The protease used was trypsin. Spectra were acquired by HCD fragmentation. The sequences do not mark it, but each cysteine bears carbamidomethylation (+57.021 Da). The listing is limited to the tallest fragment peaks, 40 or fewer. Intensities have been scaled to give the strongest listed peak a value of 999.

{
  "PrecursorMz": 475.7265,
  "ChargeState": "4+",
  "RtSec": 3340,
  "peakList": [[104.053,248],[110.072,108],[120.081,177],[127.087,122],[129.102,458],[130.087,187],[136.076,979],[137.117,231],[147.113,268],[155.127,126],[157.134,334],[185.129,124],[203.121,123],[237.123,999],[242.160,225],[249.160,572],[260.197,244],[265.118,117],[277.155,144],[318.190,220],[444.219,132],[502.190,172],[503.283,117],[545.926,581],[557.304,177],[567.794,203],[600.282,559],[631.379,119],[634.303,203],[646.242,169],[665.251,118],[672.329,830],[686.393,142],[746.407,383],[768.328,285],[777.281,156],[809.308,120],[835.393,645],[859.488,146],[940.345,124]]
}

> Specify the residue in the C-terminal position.
K (lysine).

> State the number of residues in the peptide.
A total of 16 residues.

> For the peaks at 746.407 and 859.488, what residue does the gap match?
The gap is 113.081, which matches leucine or isoleucine (L/I), residue mass 113.084.

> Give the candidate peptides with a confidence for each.
TYDRDN[Deamidated]SGMIDKNELK
Posterior probability: 0.95

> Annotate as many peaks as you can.
237.12: a2
136.08: imm(Y)
545.93: y14 3+
600.28: y15 3+
129.10: y1-H2O
746.41: y6
147.11: y1
104.05: imm(M)
260.20: y2
567.79: y10 2+
130.09: y1-NH3
502.19: DRDN[Deamidated] internal
859.49: y7
631.38: y5
265.12: b2
503.28: y4

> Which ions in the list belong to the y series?
y1, y2, y4, y5, y6, y7, y10, y14 and y15.

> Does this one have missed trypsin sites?
2 left uncut: after R4 and K12.

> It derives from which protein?
Programmed cell death protein 6 (PDCD6, O75340), residues 101 to 116.